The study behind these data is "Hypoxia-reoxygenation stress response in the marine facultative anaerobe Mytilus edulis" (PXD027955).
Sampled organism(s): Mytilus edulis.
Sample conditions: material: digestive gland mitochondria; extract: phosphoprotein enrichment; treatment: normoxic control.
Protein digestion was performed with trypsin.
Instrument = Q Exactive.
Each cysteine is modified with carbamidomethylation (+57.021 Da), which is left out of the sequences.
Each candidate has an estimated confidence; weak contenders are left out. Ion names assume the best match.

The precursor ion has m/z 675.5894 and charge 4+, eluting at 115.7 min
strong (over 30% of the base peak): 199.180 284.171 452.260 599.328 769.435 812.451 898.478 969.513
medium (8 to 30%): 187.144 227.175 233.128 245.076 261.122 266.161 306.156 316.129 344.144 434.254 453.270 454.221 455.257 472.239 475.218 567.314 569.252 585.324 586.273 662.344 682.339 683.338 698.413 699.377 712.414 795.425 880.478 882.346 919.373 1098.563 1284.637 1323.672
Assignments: 284.171 y2 | 452.260 y4 | 599.328 y5 | 712.414 y6 | 769.435 y7 | 898.478 y8 | 969.513 y9 | 1098.563 y10 | 1284.637 y11 | 227.175 b2 | 585.324 b5 | 698.413 b6 | 812.451 b7 | 455.257 b8^2 | 266.161 y2-18 | 434.254 y4-18 | 453.270 b4-17 | 567.314 b5-18 | 795.425 b7-17 | 199.180 a2 | 233.128 internal PY-28 | 245.076 internal DE | 261.122 internal PY | 306.156 internal PAH | 316.129 internal EW | 344.144 internal VDE | 472.239 internal IDKD | 475.218 internal PYVD
Rank 1: IIDKDINPYVDEWEAEGIFPAHK
Reliability: 99%
Chemical formula: C125H183N29O38
Theoretical neutral mass: 2698.3279 Da
Precursor error: +0.2 ppm
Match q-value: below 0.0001